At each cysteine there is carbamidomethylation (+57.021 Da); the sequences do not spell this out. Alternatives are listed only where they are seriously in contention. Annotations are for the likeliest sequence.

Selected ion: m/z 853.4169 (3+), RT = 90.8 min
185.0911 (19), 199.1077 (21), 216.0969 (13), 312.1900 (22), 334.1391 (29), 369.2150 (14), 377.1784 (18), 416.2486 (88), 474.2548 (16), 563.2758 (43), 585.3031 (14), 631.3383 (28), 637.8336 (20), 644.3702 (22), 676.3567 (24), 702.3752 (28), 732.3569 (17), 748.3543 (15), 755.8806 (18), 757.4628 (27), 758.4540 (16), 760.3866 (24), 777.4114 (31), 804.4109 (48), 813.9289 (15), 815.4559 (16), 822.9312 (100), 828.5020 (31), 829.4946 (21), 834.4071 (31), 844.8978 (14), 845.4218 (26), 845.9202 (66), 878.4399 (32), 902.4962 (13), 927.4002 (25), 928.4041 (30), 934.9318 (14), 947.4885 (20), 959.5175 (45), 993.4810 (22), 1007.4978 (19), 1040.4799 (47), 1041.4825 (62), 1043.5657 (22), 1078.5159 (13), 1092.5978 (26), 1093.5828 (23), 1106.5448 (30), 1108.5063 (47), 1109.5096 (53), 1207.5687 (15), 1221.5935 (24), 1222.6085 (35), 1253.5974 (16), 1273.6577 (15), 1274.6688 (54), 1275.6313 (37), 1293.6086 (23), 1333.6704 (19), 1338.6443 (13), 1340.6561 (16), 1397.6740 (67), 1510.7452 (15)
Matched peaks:
377.18 → y3 +SDR
563.28 → y5 +SV
676.36 → y6 +L
777.41 → y7 +T
993.48 → y9 +DT
1108.51 → y10 +D
1221.59 → y11 +L
927.40 → b8
1040.48 → b9 +L
760.39 → y7-NH3
1109.51 → y10 13C
Candidate peptides: {"VVSCHSQELPSILDDTTLSVSDR": "90%"}
Molecular formula: C106H176N30O41S; Theoretical neutral mass: 2557.2330 Da; Mass error: -1.6 ppm; Explained intensity: 20%; Bonds covered: 9 of 22; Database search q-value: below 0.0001; Neutral mass: 2557.229 Da

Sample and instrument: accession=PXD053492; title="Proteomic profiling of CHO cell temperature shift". The sample was obtained from Cricetulus griseus. Conditions of this sample: strain: CHO-K1 (monoclonal antibody producing); material: cells; medium: SFM-II; treatment: 37 °C (no shift). The protease here was trypsin. Acquired on Orbitrap Eclipse with HCD.